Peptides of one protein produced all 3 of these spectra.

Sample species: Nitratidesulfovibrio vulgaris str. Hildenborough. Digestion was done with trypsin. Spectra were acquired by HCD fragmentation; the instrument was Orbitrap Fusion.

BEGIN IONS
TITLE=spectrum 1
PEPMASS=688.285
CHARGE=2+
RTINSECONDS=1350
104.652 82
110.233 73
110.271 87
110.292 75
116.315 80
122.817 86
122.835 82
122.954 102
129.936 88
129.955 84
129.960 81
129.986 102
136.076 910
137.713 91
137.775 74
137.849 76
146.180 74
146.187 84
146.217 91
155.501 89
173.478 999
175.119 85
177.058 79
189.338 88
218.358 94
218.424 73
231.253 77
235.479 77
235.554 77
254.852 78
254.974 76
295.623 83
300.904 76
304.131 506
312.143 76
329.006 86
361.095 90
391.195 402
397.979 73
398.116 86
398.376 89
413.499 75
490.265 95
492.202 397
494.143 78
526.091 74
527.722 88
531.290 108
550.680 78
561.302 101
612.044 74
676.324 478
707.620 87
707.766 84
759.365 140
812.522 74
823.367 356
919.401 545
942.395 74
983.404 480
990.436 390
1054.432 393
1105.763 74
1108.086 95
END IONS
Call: GTYAC(+57.02)M(+15.99)DAVSER [confident, 99%]
Peak annotations: 136.076 is imm(Y) | 919.401 is y8-CH4SO | 304.131 is b3-H2O | 983.404 is y8 | 676.324 is y6 | 391.195 is y3 | 492.202 is y8^2 | 1054.432 is y9 | 990.436 is y9-CH4SO | 823.367 is y7 | 759.365 is y7-CH4SO | 561.302 is y5 | 490.265 is y4 | 527.722 is y9^2 | 175.119 is y1 | 494.143 is internal-AC(+57.02)M(+15.99)D

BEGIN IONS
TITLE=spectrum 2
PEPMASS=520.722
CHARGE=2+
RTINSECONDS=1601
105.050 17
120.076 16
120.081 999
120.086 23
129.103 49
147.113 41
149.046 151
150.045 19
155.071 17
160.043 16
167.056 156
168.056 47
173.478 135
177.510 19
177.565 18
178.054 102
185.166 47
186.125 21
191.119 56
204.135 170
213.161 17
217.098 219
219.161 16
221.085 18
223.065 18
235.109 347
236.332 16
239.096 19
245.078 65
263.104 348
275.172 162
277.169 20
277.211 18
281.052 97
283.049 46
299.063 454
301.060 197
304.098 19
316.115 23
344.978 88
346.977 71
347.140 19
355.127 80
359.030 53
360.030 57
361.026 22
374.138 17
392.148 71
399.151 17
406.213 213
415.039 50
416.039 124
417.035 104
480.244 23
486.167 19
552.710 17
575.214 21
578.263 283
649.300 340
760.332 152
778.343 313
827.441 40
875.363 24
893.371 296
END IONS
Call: FDEAGDMAGK [confident, 99%]
Peak annotations: 120.081 is imm(F) | 263.104 is b2 | 235.109 is a2 | 649.300 is y7 | 778.343 is y8 | 893.371 is y9 | 578.263 is y6 | 406.213 is y4 | 204.135 is y2 | 275.172 is y3 | 760.332 is y8-H2O | 392.148 is b3 | 245.078 is internal-DE | 129.103 is y1-H2O | 147.113 is y1 | 875.363 is y9-H2O | 316.115 is internal-DEA | 186.125 is y2-H2O | 304.098 is internal-GDM | 374.138 is b3-H2O

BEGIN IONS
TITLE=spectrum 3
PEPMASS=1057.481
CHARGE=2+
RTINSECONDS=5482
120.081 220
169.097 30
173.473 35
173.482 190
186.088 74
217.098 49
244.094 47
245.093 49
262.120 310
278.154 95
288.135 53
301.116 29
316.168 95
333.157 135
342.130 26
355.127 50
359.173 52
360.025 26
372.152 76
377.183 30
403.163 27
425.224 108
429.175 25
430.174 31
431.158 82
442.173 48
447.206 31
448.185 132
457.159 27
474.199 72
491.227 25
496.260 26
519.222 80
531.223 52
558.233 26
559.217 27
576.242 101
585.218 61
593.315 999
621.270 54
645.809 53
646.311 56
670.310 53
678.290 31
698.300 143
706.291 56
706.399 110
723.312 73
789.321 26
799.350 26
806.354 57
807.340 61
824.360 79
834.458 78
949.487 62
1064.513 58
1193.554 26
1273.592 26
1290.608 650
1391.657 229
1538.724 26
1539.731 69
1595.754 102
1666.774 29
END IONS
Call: FNADAGFTPEDDQLPAFMK [confident, 99%]
Peak annotations: 593.315 is y5 | 1290.608 is y11 | 262.120 is b2 | 1391.657 is y12 | 120.081 is imm(F) | 698.300 is internal-PEDDQL | 333.157 is b3 | 448.185 is b4 | 706.399 is y6 | 425.224 is y3 | 1595.754 is y14 | 576.242 is b6 | 278.154 is y2 | 316.168 is internal-PAF | 431.158 is b4-NH3 | 519.222 is b5 | 824.360 is b8 | 834.458 is y7 | 372.152 is internal-NADA | 186.088 is internal-NA | 723.312 is b7 | 949.487 is y8 | 585.218 is internal-PEDDQ | 807.340 is b8-NH3 | 1064.513 is y9 | 806.354 is b8-H2O | 706.291 is b7-NH3 | 646.311 is y11^2 13C | 645.809 is y11^2 | 245.093 is b2-NH3 | 244.094 is internal-DQ | 447.206 is internal-PAFM | 430.174 is b4-H2O | 377.183 is internal-AGFT | 169.097 is internal-PA | 1666.774 is y15 | 301.116 is internal-NAD | 559.217 is b6-NH3 | 457.159 is internal-PEDD | 342.130 is internal-PED | 1538.724 is y13 | 1273.592 is y11-NH3 | 496.260 is y4 | 558.233 is b6-H2O | 1193.554 is y10 | 491.227 is a5

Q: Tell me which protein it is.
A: Aldehyde:ferredoxin oxidoreductase, tungsten-containing (aor, Q72CV4).

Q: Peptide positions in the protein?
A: FDEAGDMAGK (127-136), GTYACMDAVSER (137-148), FNADAGFTPEDDQLPAFMK (535-553).

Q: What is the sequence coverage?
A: 41 of 576 amino acid residues (7%).